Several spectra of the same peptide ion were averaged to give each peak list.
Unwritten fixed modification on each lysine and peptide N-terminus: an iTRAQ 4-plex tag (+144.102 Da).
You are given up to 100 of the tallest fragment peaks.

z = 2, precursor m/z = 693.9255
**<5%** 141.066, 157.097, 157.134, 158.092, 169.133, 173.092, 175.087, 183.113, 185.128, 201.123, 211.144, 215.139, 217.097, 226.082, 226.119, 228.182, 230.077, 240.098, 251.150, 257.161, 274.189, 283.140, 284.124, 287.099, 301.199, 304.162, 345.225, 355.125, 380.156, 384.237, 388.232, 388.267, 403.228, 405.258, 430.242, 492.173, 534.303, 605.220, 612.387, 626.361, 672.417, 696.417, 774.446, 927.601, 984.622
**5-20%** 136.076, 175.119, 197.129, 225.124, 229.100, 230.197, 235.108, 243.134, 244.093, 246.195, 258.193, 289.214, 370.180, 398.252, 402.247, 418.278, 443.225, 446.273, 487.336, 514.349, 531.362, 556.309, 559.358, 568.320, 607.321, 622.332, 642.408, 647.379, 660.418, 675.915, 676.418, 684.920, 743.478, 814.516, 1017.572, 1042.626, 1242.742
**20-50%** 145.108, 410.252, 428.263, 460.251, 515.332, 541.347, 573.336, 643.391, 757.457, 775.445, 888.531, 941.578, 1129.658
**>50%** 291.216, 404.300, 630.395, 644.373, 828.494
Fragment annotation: {"175.119": "y1", "304.162": "y2", "403.228": "y3", "460.251": "y4", "573.336": "y5", "644.373": "y6", "757.457": "y7", "828.494": "y8", "941.578": "y9", "1042.626": "y10", "1129.658": "y11", "258.193": "b1", "345.225": "b2", "446.273": "b3", "559.358": "b4", "630.395": "b5", "743.478": "b6", "814.516": "b7", "927.601": "b8", "984.622": "b9", "158.092": "y1-NH3", "443.225": "y4-NH3", "556.309": "y5-NH3", "626.361": "y6-H2O", "428.263": "b3-H2O", "541.347": "b4-H2O", "612.387": "b5-H2O", "230.197": "a1", "418.278": "a3", "531.362": "a4", "684.920": "precursor-H2O^2", "157.097": "GV internal", "157.134": "IA-CO internal", "185.128": "IA internal", "197.129": "TI-H2O internal", "215.139": "TI internal", "145.108": "whole tag"}
Possible sequences: {"LSTIALALGVER": "99%"}
Mods: only the fixed ones
Calculated mass: 1385.8364 Da
Bonds covered: 11 of 11
Residues whose order the peaks leave open: none

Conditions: Organism(s): Plasmodium falciparum. Fragmentation used: HCD.